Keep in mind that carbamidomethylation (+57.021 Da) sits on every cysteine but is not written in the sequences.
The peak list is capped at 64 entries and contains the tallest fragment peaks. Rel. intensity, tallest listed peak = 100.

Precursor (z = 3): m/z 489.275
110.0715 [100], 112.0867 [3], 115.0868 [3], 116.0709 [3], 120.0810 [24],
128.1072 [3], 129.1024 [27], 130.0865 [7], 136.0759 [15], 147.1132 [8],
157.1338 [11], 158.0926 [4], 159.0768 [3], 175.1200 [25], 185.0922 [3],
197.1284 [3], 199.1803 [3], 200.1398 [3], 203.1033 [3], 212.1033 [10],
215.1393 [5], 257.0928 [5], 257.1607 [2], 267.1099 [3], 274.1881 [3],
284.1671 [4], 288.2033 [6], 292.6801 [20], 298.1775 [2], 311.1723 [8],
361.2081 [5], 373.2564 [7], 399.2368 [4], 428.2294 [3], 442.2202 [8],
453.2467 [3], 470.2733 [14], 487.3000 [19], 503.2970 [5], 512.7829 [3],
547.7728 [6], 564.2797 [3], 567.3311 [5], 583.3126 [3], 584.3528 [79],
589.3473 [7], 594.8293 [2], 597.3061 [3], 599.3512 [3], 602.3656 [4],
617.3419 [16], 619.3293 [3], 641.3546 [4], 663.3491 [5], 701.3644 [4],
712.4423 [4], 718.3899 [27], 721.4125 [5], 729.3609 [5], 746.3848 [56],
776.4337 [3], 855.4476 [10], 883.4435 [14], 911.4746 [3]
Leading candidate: AIKELGDHVTNLR
How sure: 99%
Chemical formula: C63H108N20O20 | Calculated mass: 1464.8049 Da | Explained intensity: 42% | From protein: Ferritin heavy chain (FTH1, P02794) | Location: 145-157 | Protein's organism: Homo sapiens | Residues whose order the peaks leave open: A1-I2, K3-E4, G6-H8, T10-N11
Fragment matches: 110.0715 -> Imm-H, 584.3528 -> y5-18, 175.1200 -> y1, 292.6801 -> y5-18(2+), 157.1338 -> a2, 288.2033 -> y2, 503.2970 -> y4, 721.4125 -> y6-18, 361.2081 -> y6-18(2+), 602.3656 -> y5, 641.3546 -> y11(2+), 158.0926 -> y1-17, 112.0867 -> Imm-R-17, 512.7829 -> y9(2+), 911.4746 -> y8, 298.1775 -> b6-17(2+)

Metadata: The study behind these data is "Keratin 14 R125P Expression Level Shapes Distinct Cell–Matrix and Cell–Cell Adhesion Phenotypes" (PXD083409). organism=Homo sapiens. The sample: material: integrin adhesion complexes from keratinocytes; time: 72 h culture; extract: DTBP-crosslinked integrin adhesion complex isolation, in-gel trypsin digestion. Peptides were produced with trypsin as the protease. Source instrument: Q Exactive HF.